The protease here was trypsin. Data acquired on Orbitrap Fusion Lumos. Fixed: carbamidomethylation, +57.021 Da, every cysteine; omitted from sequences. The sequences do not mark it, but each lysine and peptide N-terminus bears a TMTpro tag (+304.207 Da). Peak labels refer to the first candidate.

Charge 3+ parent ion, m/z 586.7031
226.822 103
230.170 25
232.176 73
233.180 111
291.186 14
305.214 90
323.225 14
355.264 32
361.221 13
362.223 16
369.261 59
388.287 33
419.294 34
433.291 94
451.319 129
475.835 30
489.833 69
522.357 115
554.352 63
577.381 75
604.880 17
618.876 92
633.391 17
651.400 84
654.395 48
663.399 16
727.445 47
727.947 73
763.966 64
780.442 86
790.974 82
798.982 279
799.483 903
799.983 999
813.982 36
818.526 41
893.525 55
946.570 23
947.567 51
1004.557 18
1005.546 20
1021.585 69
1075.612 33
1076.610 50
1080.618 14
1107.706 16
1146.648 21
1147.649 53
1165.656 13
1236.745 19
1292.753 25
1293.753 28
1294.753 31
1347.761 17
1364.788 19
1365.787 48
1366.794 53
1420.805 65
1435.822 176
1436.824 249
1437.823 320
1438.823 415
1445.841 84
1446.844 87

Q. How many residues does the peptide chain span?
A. 7 residues.

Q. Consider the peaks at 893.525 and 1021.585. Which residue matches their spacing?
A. Observed 128.060, residue mass 128.059, matched to glutamine (Q).

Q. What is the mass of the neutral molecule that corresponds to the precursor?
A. 1757.087 Da, where the mass equals 3 times (m/z − 1.00728).

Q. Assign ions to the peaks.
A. [(451.32, "y1"), (522.36, "y2"), (433.29, "b2++"), (618.88, "b5++"), (305.21, "cleaved tag"), (780.44, "y4"), (651.40, "y3"), (489.83, "b3++"), (1021.59, "y6"), (554.35, "b4++"), (369.26, "b1++"), (893.53, "y5"), (654.40, "b6++"), (1236.75, "b5"), (1004.56, "y6-NH3"), (633.39, "y3-H2O"), (1107.71, "b4")]

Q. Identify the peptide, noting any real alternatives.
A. KQLEEAK (almost certain)

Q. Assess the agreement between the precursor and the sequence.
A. The calculated m/z is 586.7029, so the error is +0.3 ppm.

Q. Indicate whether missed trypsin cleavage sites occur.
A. 1, located after K1.